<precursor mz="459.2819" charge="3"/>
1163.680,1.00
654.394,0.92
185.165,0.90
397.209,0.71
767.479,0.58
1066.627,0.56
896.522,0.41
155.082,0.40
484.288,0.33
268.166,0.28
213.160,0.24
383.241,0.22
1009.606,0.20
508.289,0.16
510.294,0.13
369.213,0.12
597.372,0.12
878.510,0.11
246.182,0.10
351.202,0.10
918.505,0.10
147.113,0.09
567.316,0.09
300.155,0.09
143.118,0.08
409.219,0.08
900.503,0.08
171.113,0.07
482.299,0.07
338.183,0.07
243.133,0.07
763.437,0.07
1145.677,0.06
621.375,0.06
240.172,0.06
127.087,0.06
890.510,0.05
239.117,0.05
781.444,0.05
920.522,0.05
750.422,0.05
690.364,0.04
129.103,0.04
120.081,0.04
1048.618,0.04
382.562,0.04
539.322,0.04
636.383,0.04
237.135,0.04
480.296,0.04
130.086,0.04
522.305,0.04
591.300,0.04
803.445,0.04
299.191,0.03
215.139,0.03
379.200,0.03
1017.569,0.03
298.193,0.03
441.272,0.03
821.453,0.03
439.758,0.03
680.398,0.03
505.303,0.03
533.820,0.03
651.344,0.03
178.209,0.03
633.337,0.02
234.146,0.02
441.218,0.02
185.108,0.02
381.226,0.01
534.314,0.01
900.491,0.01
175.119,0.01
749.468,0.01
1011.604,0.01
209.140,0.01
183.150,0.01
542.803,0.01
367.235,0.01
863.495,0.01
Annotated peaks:
1163.68: y11
654.39: y6
185.17: a2
397.21: internal PGLE
767.48: y7
1066.63: y10
896.52: y8
155.08: internal PG
484.29: y4
268.17: internal LPG
213.16: b2
383.24: y3
1009.61: y9
510.29: internal PGLEI
597.37: y5
878.51: y8-18
246.18: y2
147.11: y1
567.32: internal PGLEIG
300.16: internal GLE
143.12: internal GL-28
409.22: internal GLTH
171.11: internal GL
338.18: internal THV
243.13: internal LE
1145.68: y11-18
127.09: internal PG-28
239.12: internal TH
129.10: y1-18
1048.62: y10-18
636.38: y6-18
237.14: internal HV
130.09: y1-17
299.19: y5(2+)
215.14: internal LT
439.76: y8-18(2+)
505.30: y9(2+)
533.82: y10(2+)
749.47: y7-18
209.14: internal HV-28
367.24: b4
Possible peptides:
- VLPGLEIGLTHVK, probability 99%
Mods: none; Chemical formula: C64H110N16O17; Cleavages seen: 11 of 12; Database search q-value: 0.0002; Protein: peptidylprolyl isomerase (LOC113509019, A0A7E5X637); Observed mass: 1374.824 Da; Order taken from the database: V1-L2

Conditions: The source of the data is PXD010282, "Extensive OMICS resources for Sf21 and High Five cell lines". Species in the dataset: Spodoptera frugiperda and Trichoplusia ni. Recorded for this sample: strain: High Five; material: cells; extract: tryptic peptides, high pH reversed-phase prefractionated; method: MaxQuant Andromeda peak list, HCD FTMS. Digestion enzyme: trypsin. The software merged each recognised isotope cluster into one peak at charge 1.